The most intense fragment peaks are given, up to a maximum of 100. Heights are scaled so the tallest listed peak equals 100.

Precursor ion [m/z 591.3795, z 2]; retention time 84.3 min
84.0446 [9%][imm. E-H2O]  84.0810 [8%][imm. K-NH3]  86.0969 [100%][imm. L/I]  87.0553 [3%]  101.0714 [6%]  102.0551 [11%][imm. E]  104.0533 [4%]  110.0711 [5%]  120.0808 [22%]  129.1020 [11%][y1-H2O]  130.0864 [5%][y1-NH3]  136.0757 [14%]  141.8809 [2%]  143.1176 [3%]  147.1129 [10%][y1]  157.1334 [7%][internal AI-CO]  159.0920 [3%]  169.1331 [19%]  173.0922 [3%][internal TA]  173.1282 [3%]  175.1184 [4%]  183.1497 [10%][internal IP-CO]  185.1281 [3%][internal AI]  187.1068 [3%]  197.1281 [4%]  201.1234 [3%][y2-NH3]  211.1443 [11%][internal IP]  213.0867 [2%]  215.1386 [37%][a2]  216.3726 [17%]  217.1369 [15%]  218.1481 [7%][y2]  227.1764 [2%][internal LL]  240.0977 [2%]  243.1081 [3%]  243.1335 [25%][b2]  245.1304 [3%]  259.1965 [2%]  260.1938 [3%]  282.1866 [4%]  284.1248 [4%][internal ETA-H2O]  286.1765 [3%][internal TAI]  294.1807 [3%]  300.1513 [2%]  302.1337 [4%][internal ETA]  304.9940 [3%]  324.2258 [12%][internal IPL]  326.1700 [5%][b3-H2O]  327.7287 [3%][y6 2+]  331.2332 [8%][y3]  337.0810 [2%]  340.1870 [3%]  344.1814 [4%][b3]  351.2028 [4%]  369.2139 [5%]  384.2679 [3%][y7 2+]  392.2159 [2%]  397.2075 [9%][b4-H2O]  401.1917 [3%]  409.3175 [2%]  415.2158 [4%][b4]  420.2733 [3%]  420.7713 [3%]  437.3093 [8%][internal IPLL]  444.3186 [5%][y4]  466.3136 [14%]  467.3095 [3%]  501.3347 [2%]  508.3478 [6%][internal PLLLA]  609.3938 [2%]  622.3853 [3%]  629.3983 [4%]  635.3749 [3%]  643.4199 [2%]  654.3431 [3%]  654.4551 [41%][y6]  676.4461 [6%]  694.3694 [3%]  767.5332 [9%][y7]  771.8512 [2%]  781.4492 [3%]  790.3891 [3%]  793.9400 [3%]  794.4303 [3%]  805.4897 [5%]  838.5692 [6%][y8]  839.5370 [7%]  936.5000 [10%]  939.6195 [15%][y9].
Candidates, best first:
  LETAIPLLLAK: 99%
Formula: C56H100N12O15 | Calculated monoisotopic mass: 1180.7431 Da | Matched intensity: 61% | Measured neutral mass: 1180.744 Da

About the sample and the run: enzyme=trypsin. Instrument: Q Exactive HF-X, HCD.